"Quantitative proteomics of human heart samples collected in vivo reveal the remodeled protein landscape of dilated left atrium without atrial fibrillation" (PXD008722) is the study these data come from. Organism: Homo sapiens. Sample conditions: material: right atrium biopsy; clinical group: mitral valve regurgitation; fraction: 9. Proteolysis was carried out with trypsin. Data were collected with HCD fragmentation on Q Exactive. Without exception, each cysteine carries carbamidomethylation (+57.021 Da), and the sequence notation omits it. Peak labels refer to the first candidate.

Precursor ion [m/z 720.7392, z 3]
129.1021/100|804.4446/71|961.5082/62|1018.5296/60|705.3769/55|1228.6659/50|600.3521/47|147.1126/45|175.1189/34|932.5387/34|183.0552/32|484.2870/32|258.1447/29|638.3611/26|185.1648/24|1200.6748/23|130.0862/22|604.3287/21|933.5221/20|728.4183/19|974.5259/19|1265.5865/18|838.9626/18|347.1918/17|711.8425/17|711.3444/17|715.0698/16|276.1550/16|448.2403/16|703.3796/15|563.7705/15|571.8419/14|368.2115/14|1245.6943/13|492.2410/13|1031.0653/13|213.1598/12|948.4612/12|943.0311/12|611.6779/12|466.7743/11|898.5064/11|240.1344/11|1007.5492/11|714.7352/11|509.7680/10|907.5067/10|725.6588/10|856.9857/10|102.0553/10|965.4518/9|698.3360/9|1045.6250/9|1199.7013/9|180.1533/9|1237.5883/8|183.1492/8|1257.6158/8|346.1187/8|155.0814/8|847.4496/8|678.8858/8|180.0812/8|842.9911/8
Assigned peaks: {"129.1021": "y1-18", "804.4446": "y8", "961.5082": "b9", "1018.5296": "b10", "705.3769": "y7", "1228.6659": "b12", "600.3521": "y12^2", "147.1126": "y1", "932.5387": "y9", "484.2870": "b4", "258.1447": "y2-18", "638.3611": "b6", "185.1648": "a2", "1200.6748": "a12", "130.0862": "y1-17", "604.3287": "y6", "728.4183": "b14^2", "974.5259": "y19^2", "838.9626": "y17^2", "347.1918": "y3", "715.0698": "p-18^3 iso1", "276.1550": "y2", "448.2403": "y4", "571.8419": "y11^2", "368.2115": "b7^2", "1031.0653": "y20^2", "213.1598": "b2", "943.0311": "b19^2", "611.6779": "y18^3", "466.7743": "y9^2", "898.5064": "b18-18^2", "1007.5492": "b20^2", "714.7352": "p-18^3", "509.7680": "b10^2", "907.5067": "b18^2", "856.9857": "b17^2", "102.0553": "Imm-E", "1045.6250": "y10", "1199.7013": "y12", "155.0814": "int PG", "678.8858": "b13^2"}
Shortlist: {"VLDRPGPPEGPLKVTGVTAEK": "99%"}
Mods: none; Molecular formula: C96H162N26O30; Error: +0.3 ppm; Share of listed intensity explained: 77%; Cleavages seen: 17 of 20; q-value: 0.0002; Observed mass: 2159.196 Da; Order not shown by the fragments: P5-G6, P8-E9, G16-V17